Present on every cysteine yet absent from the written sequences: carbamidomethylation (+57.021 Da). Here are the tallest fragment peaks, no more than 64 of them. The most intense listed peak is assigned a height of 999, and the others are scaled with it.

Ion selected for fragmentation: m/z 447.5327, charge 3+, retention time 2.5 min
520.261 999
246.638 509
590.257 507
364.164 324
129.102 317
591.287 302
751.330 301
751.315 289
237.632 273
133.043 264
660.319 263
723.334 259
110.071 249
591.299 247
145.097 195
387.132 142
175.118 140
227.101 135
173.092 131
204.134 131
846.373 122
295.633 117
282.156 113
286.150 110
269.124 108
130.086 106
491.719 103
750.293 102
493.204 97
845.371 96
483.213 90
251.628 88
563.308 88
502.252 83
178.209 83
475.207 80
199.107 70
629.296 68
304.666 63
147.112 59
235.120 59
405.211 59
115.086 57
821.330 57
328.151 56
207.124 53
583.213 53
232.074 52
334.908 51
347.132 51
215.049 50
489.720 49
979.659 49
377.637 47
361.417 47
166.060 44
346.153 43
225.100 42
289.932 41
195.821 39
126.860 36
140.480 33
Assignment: ERPHACPECGK [0.99]
PTMs: only the fixed ones
Formula: C53H85N19O18S2
Calculated mass: 1339.5761 Da
Precursor mass error: +0.1 ppm
Bonds covered: 8 of 10
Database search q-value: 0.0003
Neutral mass: 1339.576 Da
Fragment ions: 110.071 -> immonium H | 129.102 -> y1-H2O | 130.086 -> y1-NH3 | 133.043 -> immonium C(cam) | 147.112 -> y1 | 199.107 -> PE-CO internal | 204.134 -> y2 | 207.124 -> PH-CO internal | 227.101 -> PE internal | 232.074 -> AC internal | 235.120 -> PH internal | 251.628 -> b4-H2O^2 | 269.124 -> b2-NH3 | 286.150 -> b2 | 295.633 -> y5^2 | 346.153 -> y3-H2O | 364.164 -> y3 | 387.132 -> CPE internal | 493.204 -> y4 | 502.252 -> b4-H2O | 520.261 -> b4 | 563.308 -> a5 | 590.257 -> y5 | 591.299 -> b5 | 723.334 -> a6 | 750.293 -> y6 | 751.330 -> b6 | 821.330 -> y7

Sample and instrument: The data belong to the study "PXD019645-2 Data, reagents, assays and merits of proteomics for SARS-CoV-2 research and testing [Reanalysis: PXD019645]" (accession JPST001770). Digestion protease: trypsin. The instrument was Orbitrap Fusion Lumos.